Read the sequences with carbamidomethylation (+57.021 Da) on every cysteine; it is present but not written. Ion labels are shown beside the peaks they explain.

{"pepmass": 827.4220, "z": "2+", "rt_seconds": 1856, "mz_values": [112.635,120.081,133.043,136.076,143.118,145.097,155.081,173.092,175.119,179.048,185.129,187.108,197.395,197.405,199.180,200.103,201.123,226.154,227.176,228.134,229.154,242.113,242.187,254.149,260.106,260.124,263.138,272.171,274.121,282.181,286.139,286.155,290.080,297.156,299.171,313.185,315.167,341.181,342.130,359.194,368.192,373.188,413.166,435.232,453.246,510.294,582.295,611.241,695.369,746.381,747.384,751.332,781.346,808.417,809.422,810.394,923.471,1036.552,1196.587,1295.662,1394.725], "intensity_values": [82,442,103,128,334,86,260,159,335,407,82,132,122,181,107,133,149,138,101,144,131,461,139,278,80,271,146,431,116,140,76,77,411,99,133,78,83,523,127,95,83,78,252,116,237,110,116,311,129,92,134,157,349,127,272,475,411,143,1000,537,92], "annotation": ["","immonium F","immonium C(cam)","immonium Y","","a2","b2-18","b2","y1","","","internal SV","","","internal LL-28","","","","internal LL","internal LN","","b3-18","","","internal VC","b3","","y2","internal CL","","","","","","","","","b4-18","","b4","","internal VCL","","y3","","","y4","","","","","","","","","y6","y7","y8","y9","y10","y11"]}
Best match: TASVVCLLNNFYPR 0.99
Monoisotopic mass: 1652.8345 Da; Intensity explained: 54%; Backbone bonds with an ion: 11 of 13; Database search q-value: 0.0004; Observed mass: 1652.829 Da; Specificity: one end was not made by the enzyme

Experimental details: Sample from Homo sapiens. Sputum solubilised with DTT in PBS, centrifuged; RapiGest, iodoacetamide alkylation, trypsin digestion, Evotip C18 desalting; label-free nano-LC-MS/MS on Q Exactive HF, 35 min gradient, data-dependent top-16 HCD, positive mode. Sample details: material: sputum. The protein sample was treated with trypsin for digestion. The peptides were measured on Q Exactive HF.